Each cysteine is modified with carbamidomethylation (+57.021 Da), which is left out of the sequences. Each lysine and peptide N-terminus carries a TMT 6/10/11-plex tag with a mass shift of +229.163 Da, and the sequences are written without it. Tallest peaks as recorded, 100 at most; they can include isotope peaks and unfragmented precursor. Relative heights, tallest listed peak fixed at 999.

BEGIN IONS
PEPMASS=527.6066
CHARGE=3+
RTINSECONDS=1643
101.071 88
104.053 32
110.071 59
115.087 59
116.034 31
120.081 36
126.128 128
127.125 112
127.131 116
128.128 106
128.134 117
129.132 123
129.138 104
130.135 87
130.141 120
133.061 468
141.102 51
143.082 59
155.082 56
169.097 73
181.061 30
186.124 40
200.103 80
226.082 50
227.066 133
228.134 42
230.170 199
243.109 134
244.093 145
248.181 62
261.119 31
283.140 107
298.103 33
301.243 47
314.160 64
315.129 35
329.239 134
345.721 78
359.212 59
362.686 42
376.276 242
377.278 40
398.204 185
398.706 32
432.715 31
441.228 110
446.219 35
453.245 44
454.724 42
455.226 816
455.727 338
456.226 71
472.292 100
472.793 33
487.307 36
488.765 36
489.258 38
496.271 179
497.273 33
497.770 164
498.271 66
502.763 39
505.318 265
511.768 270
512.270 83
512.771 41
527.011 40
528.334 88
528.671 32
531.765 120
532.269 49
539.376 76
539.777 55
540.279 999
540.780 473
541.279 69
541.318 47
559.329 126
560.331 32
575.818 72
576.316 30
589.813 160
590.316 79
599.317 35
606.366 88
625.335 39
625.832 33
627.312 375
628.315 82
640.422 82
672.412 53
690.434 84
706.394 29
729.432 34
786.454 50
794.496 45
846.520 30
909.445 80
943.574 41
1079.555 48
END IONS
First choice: EHMPANIGVAAQN
Confidence: 99%
Calculated mass: 1579.7980 Da
Error: +0.0 ppm
Matched intensity: 72%
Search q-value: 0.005
From protein: Triosephosphate isomerase (E2IQA7)
Specificity: one end was not made by the enzyme
Assigned peaks: y1 = 133.061, y2 = 261.119, b1 = 359.212, b2 = 496.271, b3 = 627.312, b3(2+) = 314.160, b4(2+) = 362.686, b5(2+) = 398.204, b6 = 909.445, b6(2+) = 455.226, b7(2+) = 511.768, b8 = 1079.555, b8(2+) = 540.279, b9(2+) = 589.813, b10(2+) = 625.335, y1-17 = 116.034, y2-18 = 243.109, y2-17 = 244.093, y3-17 = 315.129, b6-18(2+) = 446.219, b7-18(2+) = 502.763, b8-17(2+) = 531.765, a3 = 599.317, int. AA-28 = 115.087, int. PA-28 = 141.102, int. AA = 143.082, int. PA = 169.097, int. AQ = 200.103, int. NI = 228.134, int. PAN = 283.140, int. PANIG = 453.245, immonium Q = 101.071, immonium M = 104.053, immonium H = 110.071, intact tag = 230.170, reporter = 126.128, reporter = 127.125, reporter = 127.131, reporter = 128.128, reporter = 128.134, reporter = 129.132, reporter = 129.138, reporter = 130.135, reporter = 130.141, b5(2+) M+1 = 398.706, b6(2+) M+1 = 455.727, b6(2+) M+2 = 456.226, b2 M+1 = 497.273, b7(2+) M+1 = 512.270, b7(2+) M+2 = 512.771, b8-17(2+) M+1 = 532.269, b8(2+) M+1 = 540.780, b8(2+) M+2 = 541.279, b9(2+) M+1 = 590.316, b10(2+) M+1 = 625.832, b3 M+1 = 628.315

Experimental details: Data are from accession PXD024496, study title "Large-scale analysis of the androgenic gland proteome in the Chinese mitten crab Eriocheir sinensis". The biological source of the sample is Eriocheir sinensis. Experimental condition: material: androgenic gland. Peptides were generated by digestion with trypsin. For these measurements the instrument was Q Exactive HF and fragmentation was done by HCD.